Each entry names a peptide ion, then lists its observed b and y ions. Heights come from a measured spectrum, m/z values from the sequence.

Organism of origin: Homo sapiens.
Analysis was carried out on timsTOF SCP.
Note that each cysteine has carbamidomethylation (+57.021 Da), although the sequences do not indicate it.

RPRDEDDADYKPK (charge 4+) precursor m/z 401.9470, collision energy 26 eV
442.696: 1.00 = b7^2, 535.729: 0.50 = b9^2,
385.183: 0.35 = b6^2, 478.215: 0.25 = b8^2,
535.324: 0.16 = y4, 650.351: 0.16 = y5,
372.261: 0.15 = y3, 263.148: 0.12 = b4^2,
769.359: 0.11 = b6, 268.166: 0.08 = y4^2,
327.670: 0.08 = b5^2, 254.161: 0.07 = b2,
361.198: 0.06 = y6^2, 955.423: 0.05 = b8,
244.166: 0.05 = y2, 325.679: 0.05 = y5^2,
884.386: 0.04 = b7, 836.415: 0.04 = y7,
681.308: 0.04 = b11^2, 525.289: 0.04 = b4,
1070.450: 0.03 = b9, 617.260: 0.02 = b10^2,
721.388: 0.02 = y6, 654.332: 0.02 = b5

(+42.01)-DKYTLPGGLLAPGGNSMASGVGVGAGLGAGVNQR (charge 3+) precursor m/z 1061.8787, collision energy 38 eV
663.335: 1.00 = b5, 844.431: 0.62 = y19^2,
792.407: 0.57 = b16^2, 663.359: 0.37 = b13^2,
1261.151: 0.37 = y29^2, 550.251: 0.36 = b4,
1212.624: 0.31 = y28^2, 735.395: 0.30 = y17^2,
1317.693: 0.21 = y30^2, 958.474: 0.21 = y22^2

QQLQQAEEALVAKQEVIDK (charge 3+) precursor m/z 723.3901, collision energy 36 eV
771.922: 1.00 = y14^2, 607.361: 0.80 = y11^2,
626.326: 0.76 = b5, 366.200: 0.67 = y6^2,
835.952: 0.64 = y15^2, 474.292: 0.60 = y4,
671.882: 0.58 = y12^2, 375.224: 0.53 = y3,
930.525: 0.53 = y8, 1029.594: 0.50 = y9,
1142.678: 0.50 = y10, 956.523: 0.47 = y17^2,
465.766: 0.47 = y8^2, 571.843: 0.45 = y10^2,
257.124: 0.39 = b2, 370.208: 0.38 = b3,
736.404: 0.37 = y13^2, 1213.715: 0.36 = y11,
859.488: 0.35 = y7, 498.267: 0.35 = b4,
697.363: 0.33 = b6, 515.301: 0.33 = y9^2,
955.448: 0.33 = b8, 1139.569: 0.31 = b10,
899.981: 0.27 = y16^2, 731.393: 0.25 = y6,
262.140: 0.23 = y2

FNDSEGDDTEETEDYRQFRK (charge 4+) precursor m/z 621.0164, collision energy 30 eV
621.815: 1.00 = y9^2, 686.336: 0.72 = y10^2,
750.857: 0.66 = y11^2, 449.256: 0.56 = y6^2,
377.146: 0.50 = b3, 1052.956: 0.48 = y17^2,
571.291: 0.44 = y8^2, 593.220: 0.43 = b5,
858.895: 0.42 = y13^2, 262.119: 0.42 = b2,
765.269: 0.38 = b7, 801.381: 0.34 = y12^2,
944.919: 0.31 = y15^2, 578.341: 0.21 = y4,
650.242: 0.19 = b6, 464.178: 0.17 = b4,
880.296: 0.13 = b8